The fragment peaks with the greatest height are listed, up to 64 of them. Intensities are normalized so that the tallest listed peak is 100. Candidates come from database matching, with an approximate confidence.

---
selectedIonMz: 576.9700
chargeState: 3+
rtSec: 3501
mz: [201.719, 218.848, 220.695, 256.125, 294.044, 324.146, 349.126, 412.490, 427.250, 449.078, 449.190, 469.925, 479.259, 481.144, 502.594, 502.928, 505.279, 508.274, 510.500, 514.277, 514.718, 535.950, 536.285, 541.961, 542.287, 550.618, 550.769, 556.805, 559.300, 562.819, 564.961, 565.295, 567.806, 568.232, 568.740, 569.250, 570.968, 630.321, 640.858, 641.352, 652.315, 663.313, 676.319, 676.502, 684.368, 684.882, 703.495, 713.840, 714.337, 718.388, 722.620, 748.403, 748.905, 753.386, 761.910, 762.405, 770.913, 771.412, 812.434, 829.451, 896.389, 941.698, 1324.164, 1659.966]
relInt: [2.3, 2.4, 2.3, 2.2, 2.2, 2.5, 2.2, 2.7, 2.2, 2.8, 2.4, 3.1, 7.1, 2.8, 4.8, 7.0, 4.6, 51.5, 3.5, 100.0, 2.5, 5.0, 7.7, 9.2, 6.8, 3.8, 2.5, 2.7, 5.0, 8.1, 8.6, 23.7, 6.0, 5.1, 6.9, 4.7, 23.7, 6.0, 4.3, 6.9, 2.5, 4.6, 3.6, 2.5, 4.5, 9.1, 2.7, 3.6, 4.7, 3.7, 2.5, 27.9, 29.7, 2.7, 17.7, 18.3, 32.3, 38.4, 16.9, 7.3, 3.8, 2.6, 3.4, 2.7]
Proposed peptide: STPLAGRGLAERASQQS, 0.90
Theoretical neutral mass: 1727.8915 Da
Precursor error: -1.9 ppm
From protein: Protein PML (PML, P29590)
Residues: 866-882
Organism: Homo sapiens
Measured neutral mass: 1727.888 Da
Order not fixed by the main ion series: S1-T2, P3-A5, G6-L9, A10-A13
Fragment matches:
mz,ion
427.250,b9^2
514.277,y15^3
570.968,p-18^3
630.321,y12^2
640.858,b13^2
684.368,b14^2
748.403,b15^2
748.905,b15^2 13C
761.910,y15-18^2
762.405,y15-17^2
770.913,y15^2
771.412,y15^2 13C
812.434,b16^2

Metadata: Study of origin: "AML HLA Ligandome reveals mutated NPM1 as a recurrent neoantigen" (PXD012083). Organism: Homo sapiens. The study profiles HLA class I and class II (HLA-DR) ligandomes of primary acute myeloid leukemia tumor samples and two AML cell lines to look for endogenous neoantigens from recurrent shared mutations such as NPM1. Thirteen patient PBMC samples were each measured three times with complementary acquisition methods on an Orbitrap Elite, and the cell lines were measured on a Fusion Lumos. Conditions of this sample: material: peripheral blood mononuclear cells; clinical group: acute myeloid leukemia; extract: HLA-bound peptides (immunoprecipitation). No protease step here; the peptides were measured undigested. Peptide fragmentation: CID.